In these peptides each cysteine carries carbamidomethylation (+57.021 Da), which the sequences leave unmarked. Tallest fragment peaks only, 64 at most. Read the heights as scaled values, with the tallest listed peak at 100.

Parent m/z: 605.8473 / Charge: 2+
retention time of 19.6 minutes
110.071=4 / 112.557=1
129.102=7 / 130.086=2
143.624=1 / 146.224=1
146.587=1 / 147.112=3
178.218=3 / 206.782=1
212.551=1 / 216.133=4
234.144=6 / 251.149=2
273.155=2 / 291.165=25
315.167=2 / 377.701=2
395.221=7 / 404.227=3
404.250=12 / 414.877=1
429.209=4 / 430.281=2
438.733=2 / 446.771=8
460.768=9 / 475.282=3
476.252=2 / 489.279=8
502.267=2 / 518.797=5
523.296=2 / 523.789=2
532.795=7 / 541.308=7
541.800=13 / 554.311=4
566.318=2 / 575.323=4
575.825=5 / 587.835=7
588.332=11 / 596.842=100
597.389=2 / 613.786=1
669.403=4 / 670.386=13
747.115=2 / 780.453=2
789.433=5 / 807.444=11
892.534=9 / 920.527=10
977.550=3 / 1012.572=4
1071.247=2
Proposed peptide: [+42.0106]-RTEIKHIGSK, highly likely, 85%
Molecular formula: C52H91N17O16; Calculated monoisotopic mass: 1209.6830 Da; Measured neutral mass: 1209.680 Da
Peaks accounted for:
110.07: immonium H
129.10: y1-H2O
130.09: y1-NH3
147.11: y1
216.13: y2-H2O
234.14: y2
251.15: int HI
273.16: y3-H2O
291.17: y3
395.22: b6-H2O++
404.23: b6++
404.25: y4
429.21: b3
460.77: b7++
489.28: b8++
523.30: y5-H2O
523.79: b9-H2O++
532.80: b9++
541.31: y5
596.84: parent-H2O++
669.40: y6
670.39: b5
789.43: b6-H2O
807.44: b6
892.53: a7
920.53: b7
977.55: b8
1012.57: y9

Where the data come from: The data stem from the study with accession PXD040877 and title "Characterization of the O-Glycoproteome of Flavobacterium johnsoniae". Derived from Flavobacterium johnsoniae UW101. The sample: strain: UW101; extract: SDS-PAGE gel bands, trypsin digest. The protease here was trypsin. The data come from Orbitrap Fusion Lumos.